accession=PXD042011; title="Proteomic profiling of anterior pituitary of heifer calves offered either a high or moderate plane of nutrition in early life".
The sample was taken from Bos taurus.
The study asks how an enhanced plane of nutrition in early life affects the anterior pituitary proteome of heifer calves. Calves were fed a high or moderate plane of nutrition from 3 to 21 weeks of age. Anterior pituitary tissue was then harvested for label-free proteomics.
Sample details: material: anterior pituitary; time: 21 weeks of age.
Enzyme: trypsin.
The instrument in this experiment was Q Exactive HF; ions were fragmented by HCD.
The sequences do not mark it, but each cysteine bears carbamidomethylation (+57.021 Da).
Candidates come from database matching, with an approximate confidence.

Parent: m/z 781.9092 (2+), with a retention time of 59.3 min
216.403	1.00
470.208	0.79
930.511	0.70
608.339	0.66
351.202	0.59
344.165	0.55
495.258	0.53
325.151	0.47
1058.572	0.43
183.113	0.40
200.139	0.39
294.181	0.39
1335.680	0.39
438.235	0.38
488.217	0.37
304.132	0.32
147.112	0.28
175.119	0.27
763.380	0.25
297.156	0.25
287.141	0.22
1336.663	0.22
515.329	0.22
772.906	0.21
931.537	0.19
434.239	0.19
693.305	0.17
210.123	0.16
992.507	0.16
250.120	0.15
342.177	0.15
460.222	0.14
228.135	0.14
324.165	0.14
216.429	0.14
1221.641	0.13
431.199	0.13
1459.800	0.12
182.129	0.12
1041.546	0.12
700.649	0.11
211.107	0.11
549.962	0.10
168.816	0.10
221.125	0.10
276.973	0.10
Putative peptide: QVNYQGQMVNLIR
Estimated confidence: secure
PTMs: none
Elemental formula: C67H111N21O20S
Matched intensity: 33%
Backbone bonds with an ion: 6 of 12
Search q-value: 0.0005
Protein match: Calpain-1 catalytic subunit (CAPN1, Q27970)
Organism: Bos taurus
Order not fixed by the main ion series: Q1-V2, G6-V9, N10-I12
Ion assignments:
216.403	1.00 = unknown
470.208	0.79 = unknown
930.511	0.70 = y8
608.339	0.66 = unknown
351.202	0.59 = unknown
344.165	0.55 = unknown
495.258	0.53 = unknown
325.151	0.47 = b3-NH3
1058.572	0.43 = y9
183.113	0.40 = unknown
200.139	0.39 = a2
294.181	0.39 = unknown
1335.680	0.39 = y11
438.235	0.38 = unknown
488.217	0.37 = b4-NH3
304.132	0.32 = unknown
147.112	0.28 = unknown
175.119	0.27 = y1
763.380	0.25 = unknown
297.156	0.25 = unknown
287.141	0.22 = unknown
1336.663	0.22 = unknown
515.329	0.22 = y4
772.906	0.21 = precursor-H2O^2
931.537	0.19 = unknown
434.239	0.19 = unknown
693.305	0.17 = unknown
210.123	0.16 = b2-H2O
992.507	0.16 = unknown
250.120	0.15 = unknown
342.177	0.15 = b3
460.222	0.14 = unknown
228.135	0.14 = b2
324.165	0.14 = b3-H2O
216.429	0.14 = unknown
1221.641	0.13 = y10
431.199	0.13 = unknown
1459.800	0.12 = unknown
182.129	0.12 = unknown
1041.546	0.12 = y9-NH3
700.649	0.11 = unknown
211.107	0.11 = b2-NH3
549.962	0.10 = unknown
168.816	0.10 = unknown
221.125	0.10 = unknown
276.973	0.10 = unknown